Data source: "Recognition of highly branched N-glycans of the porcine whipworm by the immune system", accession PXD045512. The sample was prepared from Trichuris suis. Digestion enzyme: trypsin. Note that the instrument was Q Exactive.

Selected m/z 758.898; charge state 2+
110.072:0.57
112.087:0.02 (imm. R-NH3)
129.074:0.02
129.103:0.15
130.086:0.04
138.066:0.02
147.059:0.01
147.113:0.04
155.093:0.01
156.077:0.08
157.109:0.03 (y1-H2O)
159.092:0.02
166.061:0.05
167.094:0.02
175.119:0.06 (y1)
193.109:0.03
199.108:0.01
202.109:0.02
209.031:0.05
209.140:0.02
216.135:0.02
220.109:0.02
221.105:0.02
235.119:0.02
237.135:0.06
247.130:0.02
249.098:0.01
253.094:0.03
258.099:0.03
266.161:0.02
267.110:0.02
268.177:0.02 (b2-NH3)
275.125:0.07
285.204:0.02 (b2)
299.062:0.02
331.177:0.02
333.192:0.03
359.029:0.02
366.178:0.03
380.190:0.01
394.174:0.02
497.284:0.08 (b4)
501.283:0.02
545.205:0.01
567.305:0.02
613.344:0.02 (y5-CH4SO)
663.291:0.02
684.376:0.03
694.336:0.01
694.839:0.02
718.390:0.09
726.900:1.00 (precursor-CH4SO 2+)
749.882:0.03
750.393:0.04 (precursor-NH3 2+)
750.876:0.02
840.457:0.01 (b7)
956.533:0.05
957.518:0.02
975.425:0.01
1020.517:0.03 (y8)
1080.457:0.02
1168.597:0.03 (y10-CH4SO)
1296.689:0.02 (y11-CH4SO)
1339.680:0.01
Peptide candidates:
* RKPDTIEVQQM(ox)R (prob. 90%)
PTMs: oxidation on M11; Molecular formula: C62H109N21O21S; Calculated monoisotopic mass: 1515.7828 Da; Matched intensity: 41%; Cleavages seen: 4 of 11; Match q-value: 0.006; Precursor neutral mass: 1515.781 Da